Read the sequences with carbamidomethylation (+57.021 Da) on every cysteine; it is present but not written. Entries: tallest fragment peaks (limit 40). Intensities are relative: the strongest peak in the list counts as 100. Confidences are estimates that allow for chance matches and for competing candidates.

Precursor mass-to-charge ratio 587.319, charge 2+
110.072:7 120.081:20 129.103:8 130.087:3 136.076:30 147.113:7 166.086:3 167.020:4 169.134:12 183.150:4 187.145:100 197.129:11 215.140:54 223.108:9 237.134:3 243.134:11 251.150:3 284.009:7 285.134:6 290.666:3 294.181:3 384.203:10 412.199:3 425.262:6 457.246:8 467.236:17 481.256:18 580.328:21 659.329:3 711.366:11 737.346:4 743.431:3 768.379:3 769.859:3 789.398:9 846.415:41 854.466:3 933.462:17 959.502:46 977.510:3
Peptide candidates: {"TILGGFQYFK": 0.99}
Molecular formula: C58H84N12O14
Theoretical neutral mass: 1172.6230 Da
Matched intensity: 63%
Bonds covered: 6 of 9
Protein: Lipase member H (LIPH, Q8WWY8)
Protein positions: 236-245
Species: Homo sapiens
Fragment assignments:
147.113 y1 +K
294.181 y2 +F
457.246 y3 +Y
789.398 y6 +GFQ
846.415 y7 +G
959.502 y8 +L
215.140 b2 +TI
129.103 y1-H2O
130.087 y1-NH3
197.129 b2-H2O
187.145 a2
120.081 immonium F
136.076 immonium Y

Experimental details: Sample organism: Homo sapiens. Proteolysis: trypsin. Dissociation method: HCD.